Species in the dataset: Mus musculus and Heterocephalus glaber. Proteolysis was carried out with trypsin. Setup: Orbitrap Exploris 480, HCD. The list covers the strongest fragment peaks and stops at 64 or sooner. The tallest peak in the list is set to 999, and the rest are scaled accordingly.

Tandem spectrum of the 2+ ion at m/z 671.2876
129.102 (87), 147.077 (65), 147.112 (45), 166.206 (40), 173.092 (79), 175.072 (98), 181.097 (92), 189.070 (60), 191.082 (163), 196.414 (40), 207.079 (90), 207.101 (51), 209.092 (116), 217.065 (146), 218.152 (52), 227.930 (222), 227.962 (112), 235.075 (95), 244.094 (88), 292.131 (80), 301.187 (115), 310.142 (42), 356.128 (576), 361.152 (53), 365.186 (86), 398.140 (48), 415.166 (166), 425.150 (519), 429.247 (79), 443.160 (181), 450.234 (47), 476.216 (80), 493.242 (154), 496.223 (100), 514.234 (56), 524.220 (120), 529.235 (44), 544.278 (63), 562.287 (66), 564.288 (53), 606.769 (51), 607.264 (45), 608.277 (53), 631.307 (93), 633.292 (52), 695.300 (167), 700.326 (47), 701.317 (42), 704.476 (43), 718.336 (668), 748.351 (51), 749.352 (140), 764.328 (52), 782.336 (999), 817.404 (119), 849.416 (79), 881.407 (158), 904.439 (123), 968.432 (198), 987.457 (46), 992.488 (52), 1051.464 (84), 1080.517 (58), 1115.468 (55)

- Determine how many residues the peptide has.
  12 residues in total.

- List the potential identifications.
  EPM[Oxidation]SVSSDQM[Oxidation]AK
Posterior probability: 0.99

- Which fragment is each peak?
  147.112 y1+
218.152 y2+
365.186 y3+
493.242 y4+
608.277 y5+
695.300 y6+
782.336 y7+
881.407 y8+
968.432 y9+
1115.468 y10+
606.769 y11++
129.102 y1-H2O+
301.187 y3-CH4SO+
429.247 y4-CH4SO+
476.216 y4-NH3+
631.307 y6-CH4SO+
718.336 y7-CH4SO+
764.328 y7-H2O+
817.404 y8-CH4SO+
904.439 y9-CH4SO+
209.092 b2-H2O+
310.142 b3-CH4SO+
356.128 b3-H2O+
443.160 b4-H2O+

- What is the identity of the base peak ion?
  m/z 782.336 represents y7+, namely the last 7 residues (SSDQMAK), charge 1+.

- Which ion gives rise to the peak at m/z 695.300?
  mz=695.300; ion=y6+; description=the last 6 residues (SDQMAK), charge 1+

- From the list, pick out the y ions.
  y1, y2, y3, y4, y5, y6, y7, y8, y9, y10 and y11.